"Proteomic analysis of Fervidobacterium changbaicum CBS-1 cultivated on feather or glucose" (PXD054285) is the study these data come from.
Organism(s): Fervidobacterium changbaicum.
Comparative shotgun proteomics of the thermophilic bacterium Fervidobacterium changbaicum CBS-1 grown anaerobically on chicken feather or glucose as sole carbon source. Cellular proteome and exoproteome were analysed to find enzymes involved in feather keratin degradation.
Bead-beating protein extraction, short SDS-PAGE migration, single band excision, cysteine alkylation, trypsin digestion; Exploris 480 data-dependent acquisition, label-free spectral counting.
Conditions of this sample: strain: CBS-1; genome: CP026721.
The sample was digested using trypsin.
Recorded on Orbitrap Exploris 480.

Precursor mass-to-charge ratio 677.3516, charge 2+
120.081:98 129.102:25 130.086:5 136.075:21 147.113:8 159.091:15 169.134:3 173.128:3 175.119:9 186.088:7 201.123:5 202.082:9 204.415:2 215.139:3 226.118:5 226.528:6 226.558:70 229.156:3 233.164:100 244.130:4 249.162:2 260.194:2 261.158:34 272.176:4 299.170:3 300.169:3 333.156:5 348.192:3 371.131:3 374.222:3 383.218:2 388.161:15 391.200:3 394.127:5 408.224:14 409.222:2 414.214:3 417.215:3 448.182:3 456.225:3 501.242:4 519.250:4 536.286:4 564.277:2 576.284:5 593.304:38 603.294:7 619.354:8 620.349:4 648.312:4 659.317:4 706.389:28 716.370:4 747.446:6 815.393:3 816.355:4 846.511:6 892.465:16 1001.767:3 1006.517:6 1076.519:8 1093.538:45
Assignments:
| m/z | ion |
|---|---|
| 147.113 | y1 |
| 408.224 | y3 |
| 536.286 | y4 |
| 593.304 | y5 |
| 706.389 | y6 |
| 892.465 | y7 |
| 1006.517 | y8 |
| 261.158 | b2 |
| 348.192 | b3 |
| 648.312 | b5 |
| 1093.538 | b9 |
| 129.102 | y1-H2O |
| 130.086 | y1-NH3 |
| 244.130 | y2-NH3 |
| 391.200 | y3-NH3 |
| 519.250 | y4-NH3 |
| 576.284 | y5-NH3 |
| 1076.519 | b9-NH3 |
| 233.164 | a2 |
| 173.128 | IS-CO internal |
| 186.088 | GQ internal |
| 201.123 | IS internal |
| 202.082 | SN internal |
| 272.176 | WL-CO internal |
| 299.170 | LGQ internal |
| 300.169 | WL internal |
| 333.156 | GQF internal |
| 388.161 | SNW internal |
| 414.214 | NWL internal |
| 501.242 | ISNW internal |
| 120.081 | immonium F |
| 159.091 | immonium W |
Rank 1: FISNWLGQFNK (99%)
PTMs: none
Molecular formula: C65H92N16O16
Precursor error: +0.7 ppm
Intensity explained: 72%
Bonds covered: 9 of 10
Measured neutral mass: 1352.689 Da